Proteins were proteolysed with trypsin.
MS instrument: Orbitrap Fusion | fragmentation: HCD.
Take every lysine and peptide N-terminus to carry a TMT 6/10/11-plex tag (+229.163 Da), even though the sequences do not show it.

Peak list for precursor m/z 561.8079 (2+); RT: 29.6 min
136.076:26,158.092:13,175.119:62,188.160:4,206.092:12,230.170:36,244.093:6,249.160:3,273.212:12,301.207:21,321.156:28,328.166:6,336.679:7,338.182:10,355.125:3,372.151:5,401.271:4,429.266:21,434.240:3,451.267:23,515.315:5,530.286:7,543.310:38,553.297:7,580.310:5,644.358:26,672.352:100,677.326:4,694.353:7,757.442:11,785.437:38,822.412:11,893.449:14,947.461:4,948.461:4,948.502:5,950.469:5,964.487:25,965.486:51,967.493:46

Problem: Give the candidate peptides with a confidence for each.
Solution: AQNEIYR
Probability correct: 0.99

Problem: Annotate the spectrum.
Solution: b4 = 672.35 | y1 = 175.12 | b3 = 543.31 | b5 = 785.44 | intact tag = 230.17 | y2-NH3 = 321.16 | a4 = 644.36 | imm(Y) = 136.08 | y3 = 451.27 | b2 = 429.27 | b1 = 301.21 | y1-NH3 = 158.09 | a1 = 273.21 | y6 = 822.41 | a5 = 757.44 | y2 = 338.18 | precursor-NH3(2+) = 553.30 | y5 = 694.35 | int(NE) = 244.09 | int(QNE) = 372.15 | b6 = 948.50 | a3 = 515.32 | y4 = 580.31 | y5-NH3 = 677.33 | a2 = 401.27 | y3-NH3 = 434.24

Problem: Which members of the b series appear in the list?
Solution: b1, b2, b3, b4, b5 and b6.

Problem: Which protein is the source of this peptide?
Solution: Bruchpilot, isoform N (brp, A0ACD4DAP6), residues 1393 to 1399.